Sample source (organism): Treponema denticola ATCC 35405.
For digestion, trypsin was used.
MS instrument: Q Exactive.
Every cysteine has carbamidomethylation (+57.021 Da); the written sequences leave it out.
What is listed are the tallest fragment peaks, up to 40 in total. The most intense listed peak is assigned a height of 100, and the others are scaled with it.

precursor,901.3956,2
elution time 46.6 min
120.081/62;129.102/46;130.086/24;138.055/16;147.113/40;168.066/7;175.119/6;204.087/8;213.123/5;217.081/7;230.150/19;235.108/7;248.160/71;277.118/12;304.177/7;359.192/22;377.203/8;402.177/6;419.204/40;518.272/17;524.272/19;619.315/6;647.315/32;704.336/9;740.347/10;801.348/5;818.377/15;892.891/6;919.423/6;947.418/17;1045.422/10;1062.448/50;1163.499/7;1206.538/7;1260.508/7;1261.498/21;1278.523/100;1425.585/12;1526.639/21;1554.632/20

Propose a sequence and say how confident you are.
RFDVEGNEDTDFETK (confidence 99%)

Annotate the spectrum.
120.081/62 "Imm-F";129.102/46 "y_1-H2O";130.086/24 "y_1-NH3";138.055/16 "?";147.113/40 "y_1";168.066/7 "?";175.119/6 "?";204.087/8 "?";213.123/5 "?";217.081/7 "internal DT";230.150/19 "y_2-H2O";235.108/7 "?";248.160/71 "y_2";277.118/12 "internal FE";304.177/7 "b_2";359.192/22 "y_3-H2O";377.203/8 "y_3";402.177/6 "b_3-NH3";419.204/40 "b_3";518.272/17 "b_4";524.272/19 "y_4";619.315/6 "a_5";647.315/32 "b_5";704.336/9 "b_6";740.347/10 "y_6";801.348/5 "b_7-NH3";818.377/15 "b_7";892.891/6 "precursor-NH3++";919.423/6 "a_8";947.418/17 "b_8";1045.422/10 "b_9-NH3";1062.448/50 "b_9";1163.499/7 "b_10";1206.538/7 "?";1260.508/7 "b_11-H2O";1261.498/21 "b_11-NH3";1278.523/100 "b_11";1425.585/12 "b_12";1526.639/21 "a_13";1554.632/20 "b_13"

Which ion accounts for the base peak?
Ion b_11 is the peak at m/z 1278.523: the first 11 residues (RFDVEGNEDTD), charge 1+.

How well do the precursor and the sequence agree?
That is an error of -2.0 ppm, since the calculated m/z is 901.3974.